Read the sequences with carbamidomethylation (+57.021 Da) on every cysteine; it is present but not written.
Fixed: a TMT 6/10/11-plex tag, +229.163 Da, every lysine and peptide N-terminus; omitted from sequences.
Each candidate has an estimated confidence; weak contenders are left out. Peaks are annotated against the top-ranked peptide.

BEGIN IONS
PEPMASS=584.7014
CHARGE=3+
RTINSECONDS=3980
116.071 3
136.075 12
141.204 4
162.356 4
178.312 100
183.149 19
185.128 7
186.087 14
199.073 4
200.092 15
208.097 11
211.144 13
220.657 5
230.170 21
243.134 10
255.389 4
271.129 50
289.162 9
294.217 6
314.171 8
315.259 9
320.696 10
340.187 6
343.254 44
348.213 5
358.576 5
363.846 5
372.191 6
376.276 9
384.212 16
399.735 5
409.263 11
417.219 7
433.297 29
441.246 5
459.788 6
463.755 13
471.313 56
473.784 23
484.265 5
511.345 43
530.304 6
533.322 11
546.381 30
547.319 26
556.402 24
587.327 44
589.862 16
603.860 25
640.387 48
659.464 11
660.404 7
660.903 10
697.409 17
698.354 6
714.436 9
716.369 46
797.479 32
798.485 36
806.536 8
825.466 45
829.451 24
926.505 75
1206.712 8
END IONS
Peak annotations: {"376.276": "y1 +K", "433.297": "y2 +G", "546.381": "y3 +I", "659.464": "y4 +L", "806.536": "y5 +F", "294.217": "b1^2 +K", "409.263": "b3^2 +TE", "473.784": "b4^2 +E", "547.319": "b5^2 +F", "1206.712": "b6 +L", "603.860": "b6^2", "660.404": "b7^2 +I", "230.170": "cleaved tag", "660.903": "b7^2 M+1"}
Suggested sequence: KTEEFLIGK (99%)
Modified residues: only the fixed ones
Calculated mass: 1751.0802 Da
Precursor mass error: +1.3 ppm
Intensity explained: 19%
Cleavages seen: 7 of 8
Order not fixed by the main ion series: T2-E3
Likely co-fragmented peptide: LPAEGQPLEGLQGGR, 3+, precursor 584.33. Ions: y3 289.162, y4 417.219, b3 511.345, y5 530.304, y6 587.327, b4 640.387, b5 697.409, y7 716.369, b6 825.466, y8 829.451, y9 926.505

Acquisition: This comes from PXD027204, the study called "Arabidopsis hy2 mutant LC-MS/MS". Source species: Arabidopsis thaliana. The study asks how the phytochromobilin synthase gene HY2 takes part in the salt stress response of Arabidopsis. Seedlings of wild type (Col-4) and the hy2 mutant were treated with 200 mM NaCl or water (mock) for 5 h. Proteins were compared by TMT6-labelled quantitative proteomics with peptide pre-fractionation. The sample: strain: Col-4; material: seedlings; genotype: wild type; medium: half-strength Murashige and Skoog, 1% sucrose, agar; fraction: 5. Digestion protease: trypsin. Spectra were acquired by HCD fragmentation; the instrument was Orbitrap Fusion Lumos.